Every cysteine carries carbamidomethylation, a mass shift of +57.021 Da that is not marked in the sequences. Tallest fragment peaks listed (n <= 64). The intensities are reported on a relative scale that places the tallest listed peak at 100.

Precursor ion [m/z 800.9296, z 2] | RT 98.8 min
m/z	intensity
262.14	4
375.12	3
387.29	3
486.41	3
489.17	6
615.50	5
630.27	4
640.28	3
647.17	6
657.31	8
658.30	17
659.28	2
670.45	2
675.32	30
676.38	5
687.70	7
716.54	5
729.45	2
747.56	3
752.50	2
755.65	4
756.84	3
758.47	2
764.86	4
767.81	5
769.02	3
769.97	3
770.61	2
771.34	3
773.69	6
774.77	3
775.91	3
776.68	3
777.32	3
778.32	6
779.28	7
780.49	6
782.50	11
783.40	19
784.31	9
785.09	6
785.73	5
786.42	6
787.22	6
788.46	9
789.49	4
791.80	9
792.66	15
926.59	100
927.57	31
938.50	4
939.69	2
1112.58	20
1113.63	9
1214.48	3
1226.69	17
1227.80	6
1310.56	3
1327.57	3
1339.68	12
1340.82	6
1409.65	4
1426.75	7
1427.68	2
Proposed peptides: {"TCLNWPLTEVIVR": "confident, 99%"}
Modified residues: only the fixed ones
Elemental formula: C72H117N19O20S
Monoisotopic mass: 1599.8443 Da
Bond coverage: 10 of 12
Species: Saccharomyces cerevisiae
Residues the ladder does not order: T1-C2, P6-L7
Fragment ions: 262.14 (b2), 375.12 (b3), 387.29 (y3), 486.41 (y4), 489.17 (b4), 615.50 (y5), 657.31 (b5-18), 658.30 (b5-17), 659.28 (b5-17 13C), 670.45 (y11(2+)), 675.32 (b5), 676.38 (b5 13C), 716.54 (y6), 791.80 (precursor-18(2+)), 792.66 (precursor-17(2+)), 926.59 (y8), 927.57 (y8 13C), 1112.58 (y9), 1113.63 (y9 13C), 1214.48 (b10), 1226.69 (y10), 1227.80 (y10 13C), 1310.56 (b11-17), 1327.57 (b11), 1339.68 (y11), 1340.82 (y11 13C), 1409.65 (b12-17), 1426.75 (b12), 1427.68 (b12 13C)

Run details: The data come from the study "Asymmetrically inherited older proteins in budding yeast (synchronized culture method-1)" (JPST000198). Species: Saccharomyces cerevisiae. Conditions of this sample: material: daughter cells; treatment: alpha-factor synchronization; time: one cell cycle after G1 release; fraction: fraction 10. Protein cleavage by trypsin. Acquisition was done on LTQ Orbitrap. MS2 resolution: low (0.5 m/z tolerance).